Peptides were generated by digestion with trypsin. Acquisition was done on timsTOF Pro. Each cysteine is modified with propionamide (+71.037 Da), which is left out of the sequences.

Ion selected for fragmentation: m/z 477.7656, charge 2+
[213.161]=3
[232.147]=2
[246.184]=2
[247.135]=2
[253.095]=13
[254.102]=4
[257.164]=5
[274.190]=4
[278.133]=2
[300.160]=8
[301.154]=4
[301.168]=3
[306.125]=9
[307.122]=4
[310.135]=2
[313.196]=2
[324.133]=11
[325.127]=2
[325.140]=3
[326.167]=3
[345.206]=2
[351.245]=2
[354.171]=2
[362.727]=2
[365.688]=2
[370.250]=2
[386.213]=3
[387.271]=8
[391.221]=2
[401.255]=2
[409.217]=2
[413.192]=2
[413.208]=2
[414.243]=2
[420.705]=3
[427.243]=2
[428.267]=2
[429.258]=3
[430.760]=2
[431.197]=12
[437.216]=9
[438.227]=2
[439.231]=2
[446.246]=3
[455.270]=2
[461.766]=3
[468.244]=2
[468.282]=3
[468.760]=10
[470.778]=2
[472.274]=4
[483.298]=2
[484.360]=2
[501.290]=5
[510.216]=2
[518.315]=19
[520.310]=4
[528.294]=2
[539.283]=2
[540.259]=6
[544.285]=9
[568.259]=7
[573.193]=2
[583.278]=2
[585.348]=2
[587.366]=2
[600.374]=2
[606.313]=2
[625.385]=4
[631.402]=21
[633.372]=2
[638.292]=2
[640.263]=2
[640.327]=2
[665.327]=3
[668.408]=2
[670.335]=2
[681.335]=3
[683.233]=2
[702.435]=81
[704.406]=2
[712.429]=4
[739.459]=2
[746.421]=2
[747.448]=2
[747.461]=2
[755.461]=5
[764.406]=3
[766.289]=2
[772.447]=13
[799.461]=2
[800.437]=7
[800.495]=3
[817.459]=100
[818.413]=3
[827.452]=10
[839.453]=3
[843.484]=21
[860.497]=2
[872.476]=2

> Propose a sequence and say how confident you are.
HDAIMIVR [almost certain]

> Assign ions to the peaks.
213.161: int. IV
253.095: b2+
257.164: y2-NH3+
274.190: y2+
306.125: b3-H2O+
324.133: b3+
370.250: y3-NH3+
387.271: y3+
429.258: int. AIMI
431.197: int. DAIM
437.216: b4+
468.760: prec-H2O++
501.290: y4-NH3+
518.315: y4+
568.259: b5+
631.402: y5+
681.335: b6+
702.435: y6+
799.461: y7-H2O+
800.437: y7-NH3+
817.459: y7+

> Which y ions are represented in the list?
y2, y3, y4, y5, y6 and y7.

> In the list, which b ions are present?
b2, b3, b4, b5 and b6.

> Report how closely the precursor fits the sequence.
The error is +5.2 ppm relative to the theoretical m/z of 477.7631.